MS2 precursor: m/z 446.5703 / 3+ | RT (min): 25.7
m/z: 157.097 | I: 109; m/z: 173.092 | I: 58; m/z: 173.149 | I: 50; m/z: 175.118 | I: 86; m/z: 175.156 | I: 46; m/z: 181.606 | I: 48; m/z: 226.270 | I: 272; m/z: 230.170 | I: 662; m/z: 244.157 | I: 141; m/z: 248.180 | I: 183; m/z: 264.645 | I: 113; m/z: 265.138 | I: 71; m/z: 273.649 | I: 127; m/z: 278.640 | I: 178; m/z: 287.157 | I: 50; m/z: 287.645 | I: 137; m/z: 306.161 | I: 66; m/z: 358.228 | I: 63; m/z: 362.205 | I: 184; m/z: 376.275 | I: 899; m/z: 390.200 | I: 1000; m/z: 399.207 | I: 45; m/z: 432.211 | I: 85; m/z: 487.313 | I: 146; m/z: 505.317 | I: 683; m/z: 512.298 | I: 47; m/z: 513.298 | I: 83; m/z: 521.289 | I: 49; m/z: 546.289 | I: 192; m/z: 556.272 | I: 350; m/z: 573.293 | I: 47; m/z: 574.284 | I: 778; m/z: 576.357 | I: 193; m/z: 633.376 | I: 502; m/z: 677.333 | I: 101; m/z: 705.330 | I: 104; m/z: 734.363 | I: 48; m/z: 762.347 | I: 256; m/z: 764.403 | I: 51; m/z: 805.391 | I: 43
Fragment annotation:
- cleaved tag, 230.170
- y2-18^2+, 244.157
- a1, 362.205
- y1, 376.275
- b1, 390.200
- y2, 505.317
- a3, 546.289
- b3-18, 556.272
- b3, 574.284
- y3, 576.357
- y4, 633.376
- a4, 677.333
- b4, 705.330
- b5, 762.347
Proposed sequence: [+229.1629]-C[+57.0215]PSMGAEK[+229.1629] (high)
Modified residues: a TMT 6/10/11-plex tag on the N-terminus, carbamidomethylation on C1 and a TMT 6/10/11-plex tag on K8 | Calculated monoisotopic mass: 1336.6885 Da | Error: +0.4 ppm | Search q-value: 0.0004 | Source protein: Glycylpeptide N-tetradecanoyltransferase 1 (NMT1, P30419) | Organism: Homo sapiens | Neutral mass: 1336.689 Da | Order taken from the database: P2-S3

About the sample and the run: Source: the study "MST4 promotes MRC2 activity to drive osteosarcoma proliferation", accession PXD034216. Sample organism: Homo sapiens. Sample conditions: strain: SaOS-2; material: osteosarcoma cells; tmt mix: MST4 overexpression and empty vector control, three replicates each. The protein sample was treated with trypsin for digestion. The instrument was Orbitrap Fusion, and the fragmentation method was HCD.